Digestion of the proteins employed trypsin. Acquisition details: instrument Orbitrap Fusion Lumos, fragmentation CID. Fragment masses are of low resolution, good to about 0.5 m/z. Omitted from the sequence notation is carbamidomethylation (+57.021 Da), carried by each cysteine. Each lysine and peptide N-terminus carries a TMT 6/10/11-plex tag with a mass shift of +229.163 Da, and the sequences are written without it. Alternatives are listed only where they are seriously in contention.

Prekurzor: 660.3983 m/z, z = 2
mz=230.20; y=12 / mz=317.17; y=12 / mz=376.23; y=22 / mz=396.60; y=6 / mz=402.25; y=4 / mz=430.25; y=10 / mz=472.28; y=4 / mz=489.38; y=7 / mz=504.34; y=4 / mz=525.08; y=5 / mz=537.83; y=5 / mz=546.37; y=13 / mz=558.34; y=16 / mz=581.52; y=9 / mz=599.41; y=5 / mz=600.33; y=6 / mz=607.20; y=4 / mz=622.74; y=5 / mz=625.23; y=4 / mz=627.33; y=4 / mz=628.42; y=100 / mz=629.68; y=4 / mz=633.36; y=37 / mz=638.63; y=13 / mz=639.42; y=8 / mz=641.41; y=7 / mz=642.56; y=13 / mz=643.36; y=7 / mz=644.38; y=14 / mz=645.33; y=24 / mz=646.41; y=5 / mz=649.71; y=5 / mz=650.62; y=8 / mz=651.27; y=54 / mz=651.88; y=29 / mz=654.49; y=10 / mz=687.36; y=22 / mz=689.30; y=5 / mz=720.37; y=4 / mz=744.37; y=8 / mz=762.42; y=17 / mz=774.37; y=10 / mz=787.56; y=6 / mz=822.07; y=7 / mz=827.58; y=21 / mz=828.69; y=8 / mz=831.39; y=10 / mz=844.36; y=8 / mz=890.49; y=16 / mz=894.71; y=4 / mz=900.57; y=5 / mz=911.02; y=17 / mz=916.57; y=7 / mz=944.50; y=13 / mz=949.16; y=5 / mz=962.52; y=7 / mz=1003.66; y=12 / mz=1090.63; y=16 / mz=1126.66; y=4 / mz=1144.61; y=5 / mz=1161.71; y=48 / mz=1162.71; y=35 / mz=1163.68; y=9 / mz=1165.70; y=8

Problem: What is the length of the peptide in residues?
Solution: Length: 8 residues.

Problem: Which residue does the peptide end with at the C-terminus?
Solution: K = lysine.

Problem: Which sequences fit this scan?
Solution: SLQESGLK, probability 99%

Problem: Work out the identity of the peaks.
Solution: 376.23 [y1], 489.38 [y2], 546.37 [y3], 633.36 [y4], 762.42 [y5], 890.49 [y6], 1003.66 [y7], 317.17 [b1], 430.25 [b2], 558.34 [b3], 687.36 [b4], 774.37 [b5], 831.39 [b6], 944.50 [b7], 472.28 [y2-NH3], 744.37 [y5-H2O], 402.25 [a2], 916.57 [a7], 651.27 [prec-H2O^2+]

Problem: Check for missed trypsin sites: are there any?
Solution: None were missed.

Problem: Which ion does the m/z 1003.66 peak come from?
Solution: Peak at m/z 1003.66, assigned y7: the last 7 residues (LQESGLK), charge 1+.

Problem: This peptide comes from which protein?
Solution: Filamin A (Flna, A0A8I5ZV49), residues 2339 to 2346 (not unique: other genes encoding it, 1).